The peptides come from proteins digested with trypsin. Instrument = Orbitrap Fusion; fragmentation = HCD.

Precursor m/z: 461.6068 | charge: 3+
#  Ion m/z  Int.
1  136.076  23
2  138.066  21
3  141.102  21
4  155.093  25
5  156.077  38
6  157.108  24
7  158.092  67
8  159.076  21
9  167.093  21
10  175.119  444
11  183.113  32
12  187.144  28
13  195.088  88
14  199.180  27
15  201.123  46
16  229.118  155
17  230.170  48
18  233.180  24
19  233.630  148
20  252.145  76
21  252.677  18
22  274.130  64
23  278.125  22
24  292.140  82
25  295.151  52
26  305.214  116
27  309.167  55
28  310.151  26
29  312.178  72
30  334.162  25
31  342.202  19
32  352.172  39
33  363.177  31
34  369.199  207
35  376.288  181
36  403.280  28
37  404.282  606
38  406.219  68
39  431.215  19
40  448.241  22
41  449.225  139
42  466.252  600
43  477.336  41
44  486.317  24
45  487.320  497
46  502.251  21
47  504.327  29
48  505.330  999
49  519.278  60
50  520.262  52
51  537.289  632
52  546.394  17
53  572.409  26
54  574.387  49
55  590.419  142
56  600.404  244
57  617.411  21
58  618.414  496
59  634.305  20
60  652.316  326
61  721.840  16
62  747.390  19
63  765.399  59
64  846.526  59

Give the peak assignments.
{"y(1)": 175.119, "b(1)": 404.282, "b(2)": 505.330, "b(3)": 618.414, "b(5)": 846.526, "y(1)-18": 157.108, "y(1)-17": 158.092, "b(2)-18": 487.320, "b(3)-18": 600.404, "a(1)": 376.288, "a(2)": 477.336, "a(3)": 590.419, "int AS": 159.076, "int LD-28": 201.123, "int LD": 229.118, "int LLD": 342.202, "tag ion": 305.214}

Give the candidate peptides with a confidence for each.
(tmtpro)-VTLLDFGASR - 0.90

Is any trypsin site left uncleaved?
There are none.